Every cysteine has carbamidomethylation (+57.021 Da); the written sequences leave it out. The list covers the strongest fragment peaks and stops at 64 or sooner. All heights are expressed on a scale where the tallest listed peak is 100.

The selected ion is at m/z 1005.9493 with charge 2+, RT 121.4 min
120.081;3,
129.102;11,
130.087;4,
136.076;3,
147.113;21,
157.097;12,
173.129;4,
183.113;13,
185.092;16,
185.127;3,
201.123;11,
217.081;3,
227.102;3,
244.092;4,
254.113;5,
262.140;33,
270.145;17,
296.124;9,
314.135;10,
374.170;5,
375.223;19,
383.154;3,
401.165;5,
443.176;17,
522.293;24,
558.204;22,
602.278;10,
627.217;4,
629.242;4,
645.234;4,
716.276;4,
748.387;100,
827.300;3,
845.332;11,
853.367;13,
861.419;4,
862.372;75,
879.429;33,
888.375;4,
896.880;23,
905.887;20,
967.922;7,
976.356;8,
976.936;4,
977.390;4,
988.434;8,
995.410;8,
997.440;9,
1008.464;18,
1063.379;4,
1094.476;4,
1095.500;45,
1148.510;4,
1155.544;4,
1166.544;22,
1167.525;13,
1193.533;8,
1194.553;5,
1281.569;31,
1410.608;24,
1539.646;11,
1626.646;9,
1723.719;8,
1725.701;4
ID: ISSPSEEDASEMPEFLDK
ID confidence: very high, 99%
Modified residues: none
Monoisotopic mass: 2009.8776 Da
Precursor error: +3.2 ppm
Intensity explained: 83%
Bond coverage: 14 of 17
From protein: Lipopolysaccharide-responsive and beige-like anchor protein (LRBA, P50851)
Observed mass: 2009.884 Da
Order not shown by the fragments: I1-S2, P4-S5, P13-E14
Annotation:
120.081	F immonium
129.102	y1-H2O
130.087	y1-NH3
147.113	y1
157.097	int(SP-CO)
173.129	a2
183.113	b2-H2O
185.092	int(SP)
201.123	b2
217.081	int(SE)
227.102	int(PE)
262.140	y2
270.145	b3-H2O
296.124	int(PSE-H2O)
314.135	int(PSE)
374.170	int(PEF)
375.223	y3
401.165	int(SPSE)
443.176	int(PSEE)
522.293	y4
558.204	int(PSEED)
602.278	int(PEFLD)
629.242	int(PSEEDA)
748.387	y6
853.367	y15-H2O²⁺
861.419	y7-H2O
862.372	y15²⁺
879.429	y7
896.880	y16-H2O²⁺
905.887	y16²⁺
997.440	prec-NH3²⁺
1008.464	y8
1095.500	y9
1166.544	y10
1281.569	y11
1410.608	y12
1539.646	y13

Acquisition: Sample origin: Homo sapiens. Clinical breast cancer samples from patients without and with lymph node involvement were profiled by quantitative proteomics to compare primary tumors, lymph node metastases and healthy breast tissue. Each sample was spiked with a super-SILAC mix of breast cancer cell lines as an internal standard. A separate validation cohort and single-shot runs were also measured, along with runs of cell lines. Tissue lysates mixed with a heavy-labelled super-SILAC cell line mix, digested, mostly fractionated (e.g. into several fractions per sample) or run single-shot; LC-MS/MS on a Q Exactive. Frag. method: HCD.